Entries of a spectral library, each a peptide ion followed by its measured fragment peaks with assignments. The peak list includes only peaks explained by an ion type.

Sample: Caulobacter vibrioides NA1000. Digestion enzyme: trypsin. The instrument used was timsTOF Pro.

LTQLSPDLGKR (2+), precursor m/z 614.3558
230.112 <3> = TQ internal
242.148 <2> = QL internal
311.173 <4> = QLS-H2O internal
325.186 <18> = b3-H2O
329.183 <3> = QLS internal
360.233 <5> = y3
428.285 <4> = a4
456.280 <11> = b4
473.316 <23> = y4
511.287 <2> = PDLGK internal
525.296 <5> = b5-H2O
588.344 <6> = y5
668.372 <2> = y6-NH3
685.396 <100> = y6
755.401 <5> = b7
772.434 <3> = y7
885.514 <48> = y8
995.556 <38> = y9-H2O
1013.574 <38> = y9
1096.605 <7> = y10-H2O
1114.622 <25> = y10
1227.705 <58> = parent
Certainty: 99%